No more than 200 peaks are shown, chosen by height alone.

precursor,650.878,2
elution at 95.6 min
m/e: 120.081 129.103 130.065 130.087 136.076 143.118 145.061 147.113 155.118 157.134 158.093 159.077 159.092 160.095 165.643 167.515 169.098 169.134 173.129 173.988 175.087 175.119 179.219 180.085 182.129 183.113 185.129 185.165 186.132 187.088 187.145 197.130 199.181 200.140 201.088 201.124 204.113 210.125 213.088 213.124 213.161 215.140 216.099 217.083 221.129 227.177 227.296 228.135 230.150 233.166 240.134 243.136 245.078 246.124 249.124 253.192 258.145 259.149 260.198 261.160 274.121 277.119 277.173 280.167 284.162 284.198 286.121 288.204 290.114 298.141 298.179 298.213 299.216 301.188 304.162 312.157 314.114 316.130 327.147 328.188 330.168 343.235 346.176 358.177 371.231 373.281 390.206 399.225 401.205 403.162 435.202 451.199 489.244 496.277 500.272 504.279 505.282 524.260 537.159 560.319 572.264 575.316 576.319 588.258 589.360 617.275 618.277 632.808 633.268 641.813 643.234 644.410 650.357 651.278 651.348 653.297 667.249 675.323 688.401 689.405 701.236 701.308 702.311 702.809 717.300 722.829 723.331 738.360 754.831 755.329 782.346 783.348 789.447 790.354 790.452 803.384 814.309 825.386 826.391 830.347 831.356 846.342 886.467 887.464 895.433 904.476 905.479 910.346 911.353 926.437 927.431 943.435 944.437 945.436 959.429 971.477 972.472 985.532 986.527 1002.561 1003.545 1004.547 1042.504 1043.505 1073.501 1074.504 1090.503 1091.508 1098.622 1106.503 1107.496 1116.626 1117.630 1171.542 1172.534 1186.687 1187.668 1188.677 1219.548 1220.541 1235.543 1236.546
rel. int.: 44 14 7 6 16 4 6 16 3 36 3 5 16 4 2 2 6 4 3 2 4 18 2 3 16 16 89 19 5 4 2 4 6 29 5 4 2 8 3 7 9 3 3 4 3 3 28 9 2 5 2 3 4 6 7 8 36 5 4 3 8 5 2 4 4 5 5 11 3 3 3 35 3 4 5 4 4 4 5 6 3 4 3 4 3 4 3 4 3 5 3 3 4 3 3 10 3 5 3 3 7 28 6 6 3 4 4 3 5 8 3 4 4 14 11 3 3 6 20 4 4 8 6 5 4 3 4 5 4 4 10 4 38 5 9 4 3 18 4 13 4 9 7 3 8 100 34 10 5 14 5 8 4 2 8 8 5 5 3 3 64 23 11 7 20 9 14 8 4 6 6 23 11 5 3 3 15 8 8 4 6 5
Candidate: IALVDTLASQ[Deamidated]IR
Match probability: 98%
Order not fixed by the main ion series: S9-Q10
What each peak is:
157.134,a2
158.093,y1-NH3
159.077,int AS
175.119,y1
185.129,b2
185.165,int LV-CO
186.132,b2 M+1
187.145,int TL-CO
197.130,int TL-H2O
213.161,int LV
215.140,int TL
217.083,int DT
243.136,int Q[Deamidated]I
284.198,int ALV
288.204,y2
298.213,b3
299.216,b3 M+1
312.157,int DTL-H2O
328.188,int LVD
330.168,int DTL
399.225,int ALVD
401.205,int DTLA
504.279,y4
505.282,y4 M+1
575.316,y5
576.319,y5 M+1
688.401,y6
689.405,y6 M+1
789.447,y7
790.452,y7 M+1
886.467,y8-H2O
887.464,y8-H2O M+1
904.476,y8
905.479,y8 M+1
985.532,y9-H2O
986.527,y9-H2O M+1
1003.545,y9
1004.547,y9 M+1
1098.622,y10-H2O
1116.626,y10
1117.630,y10 M+1
1187.668,y11
1188.677,y11 M+1

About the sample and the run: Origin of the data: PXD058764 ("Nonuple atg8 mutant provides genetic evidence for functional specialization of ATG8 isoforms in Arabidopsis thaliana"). Species of origin: Arabidopsis thaliana. The sample: strain: Col-0; material: seedlings, 7-day-old; extract: streptavidin pull-down of biotinylated proteins, on-bead trypsin digest. The digest was prepared with trypsin. The instrument in this experiment was Orbitrap Exploris 480; ions were fragmented by HCD.